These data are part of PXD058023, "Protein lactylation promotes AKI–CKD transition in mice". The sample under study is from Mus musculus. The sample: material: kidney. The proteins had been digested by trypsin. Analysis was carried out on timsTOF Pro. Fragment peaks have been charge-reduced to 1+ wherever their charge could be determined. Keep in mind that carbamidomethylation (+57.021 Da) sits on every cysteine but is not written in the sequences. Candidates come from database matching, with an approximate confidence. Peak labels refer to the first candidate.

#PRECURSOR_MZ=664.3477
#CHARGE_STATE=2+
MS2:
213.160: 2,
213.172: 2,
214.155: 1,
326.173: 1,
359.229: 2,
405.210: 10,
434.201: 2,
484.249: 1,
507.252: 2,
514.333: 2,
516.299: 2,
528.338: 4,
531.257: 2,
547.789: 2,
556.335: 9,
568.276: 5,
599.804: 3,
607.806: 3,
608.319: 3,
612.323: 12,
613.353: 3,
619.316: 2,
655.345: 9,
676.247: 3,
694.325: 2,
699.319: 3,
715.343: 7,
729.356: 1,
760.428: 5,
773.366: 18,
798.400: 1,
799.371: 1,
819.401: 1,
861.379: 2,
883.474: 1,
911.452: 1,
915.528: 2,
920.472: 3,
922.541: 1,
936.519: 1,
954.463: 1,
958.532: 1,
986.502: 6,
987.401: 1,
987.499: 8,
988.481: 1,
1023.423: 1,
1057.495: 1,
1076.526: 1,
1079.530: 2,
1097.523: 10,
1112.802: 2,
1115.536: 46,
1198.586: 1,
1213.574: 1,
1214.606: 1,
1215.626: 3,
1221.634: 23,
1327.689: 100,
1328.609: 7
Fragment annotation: 213.160 is b_2, 405.210 is y_3, 528.338 is a_4, 556.335 is b_4, 568.276 is y_4, 607.806 is y_9++, 613.353 is b_5, 655.345 is precursor-H2O++, 715.343 is y_5, 760.428 is b_6, 986.502 is y_7, 1097.523 is y_8-H2O, 1115.536 is y_8, 1214.606 is y_9, 1327.689 is precursor
Top hit: IVEK[hydroxyisobutyryl]GFYTER [0.90]
Elemental formula: C61H94N14O19 | Share of listed intensity explained: 62% | From protein: Calcium/calmodulin-dependent protein kinase type 1 (Camk1, Q91YS8) | Residues: 107-116 | Species: Mus musculus | Neutral mass: 1326.681 Da | Residues whose order the peaks leave open: T8-R10